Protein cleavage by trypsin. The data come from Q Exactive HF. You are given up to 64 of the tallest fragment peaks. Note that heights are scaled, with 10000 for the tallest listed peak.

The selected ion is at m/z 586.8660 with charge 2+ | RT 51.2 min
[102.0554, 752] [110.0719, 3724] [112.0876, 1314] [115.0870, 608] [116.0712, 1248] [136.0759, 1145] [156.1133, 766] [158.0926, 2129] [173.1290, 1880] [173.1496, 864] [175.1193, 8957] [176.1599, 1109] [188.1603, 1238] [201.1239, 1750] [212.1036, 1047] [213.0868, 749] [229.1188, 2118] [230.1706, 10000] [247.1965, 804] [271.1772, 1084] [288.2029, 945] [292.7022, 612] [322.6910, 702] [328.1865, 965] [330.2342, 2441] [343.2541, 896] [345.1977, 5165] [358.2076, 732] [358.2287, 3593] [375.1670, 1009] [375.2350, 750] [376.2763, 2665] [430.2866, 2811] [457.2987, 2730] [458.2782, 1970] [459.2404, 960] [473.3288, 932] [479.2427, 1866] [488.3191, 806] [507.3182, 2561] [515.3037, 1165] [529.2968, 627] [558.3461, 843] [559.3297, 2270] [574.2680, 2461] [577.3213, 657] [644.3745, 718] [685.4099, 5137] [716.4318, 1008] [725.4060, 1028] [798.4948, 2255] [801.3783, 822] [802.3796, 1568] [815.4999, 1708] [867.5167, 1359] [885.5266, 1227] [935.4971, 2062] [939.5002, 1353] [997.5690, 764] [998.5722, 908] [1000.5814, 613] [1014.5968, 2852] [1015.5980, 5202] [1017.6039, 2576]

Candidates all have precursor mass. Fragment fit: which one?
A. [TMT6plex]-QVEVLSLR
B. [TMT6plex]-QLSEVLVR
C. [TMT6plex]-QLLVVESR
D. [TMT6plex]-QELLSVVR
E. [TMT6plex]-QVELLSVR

A

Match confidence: 0.99
Ions assigned: 230.17: tag ion; 175.12: y1; 685.41: b4; 358.23: b1; 457.30: b2; 330.23: a1; 798.49: b5; 158.09: y1-NH3; 815.50: y7; 867.52: b6-H2O; 112.09: Imm-R-NH3; 885.53: b6; 271.18: y2-NH3; 716.43: y6; 328.19: internal VEV; 288.20: y2; 558.35: a3; 488.32: y4; 102.06: Imm-E; 375.24: y3; 358.21: y3-NH3